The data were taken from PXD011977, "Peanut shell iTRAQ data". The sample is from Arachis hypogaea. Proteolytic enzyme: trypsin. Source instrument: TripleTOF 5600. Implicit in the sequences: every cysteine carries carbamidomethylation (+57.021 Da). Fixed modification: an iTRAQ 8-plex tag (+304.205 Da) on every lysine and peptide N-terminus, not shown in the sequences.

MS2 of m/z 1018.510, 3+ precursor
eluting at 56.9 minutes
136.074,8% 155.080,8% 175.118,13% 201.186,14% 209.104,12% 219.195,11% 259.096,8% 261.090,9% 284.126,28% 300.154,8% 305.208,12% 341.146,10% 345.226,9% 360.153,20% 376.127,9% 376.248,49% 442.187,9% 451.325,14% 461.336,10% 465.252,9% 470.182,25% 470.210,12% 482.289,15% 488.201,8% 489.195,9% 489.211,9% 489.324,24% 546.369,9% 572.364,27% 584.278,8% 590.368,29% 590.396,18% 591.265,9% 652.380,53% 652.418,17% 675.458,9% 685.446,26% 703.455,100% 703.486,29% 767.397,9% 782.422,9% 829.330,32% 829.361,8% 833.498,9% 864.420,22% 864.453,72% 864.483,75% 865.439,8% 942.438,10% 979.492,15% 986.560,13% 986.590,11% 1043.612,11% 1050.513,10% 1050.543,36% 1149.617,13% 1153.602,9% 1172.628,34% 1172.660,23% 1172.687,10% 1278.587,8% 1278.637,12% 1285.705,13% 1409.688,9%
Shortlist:
#1 AITLPGEGEIMDLMEVADPDAVHAVR (confident, 99%)
Mods: only the fixed ones | Calculated monoisotopic mass: 3052.5516 Da | Explained intensity: 53% | Bond coverage: 17 of 25 | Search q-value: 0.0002 | Measured neutral mass: 3052.508 Da
Assigned peaks: y1 = 175.12 | y3 = 345.23 | y4 = 482.29 | y6 = 652.38 | y8 = 864.48 | y9 = 979.49 | y10 = 1050.54 | y11 = 1149.62 | y12 = 1278.64 | y13 = 1409.69 | b1 = 376.25 | b2 = 489.32 | b4 = 703.46 | b7 = 986.59 | b8 = 1043.61 | b9 = 1172.66 | b10 = 1285.71 | y4-NH3 = 465.25 | b3-H2O = 572.36 | b4-H2O = 685.45 | a2 = 461.34 | PG internal = 155.08 | HA internal = 209.10 | ME internal = 261.09 | PGE internal = 284.13 | GEI internal = 300.15 | PGEG internal = 341.15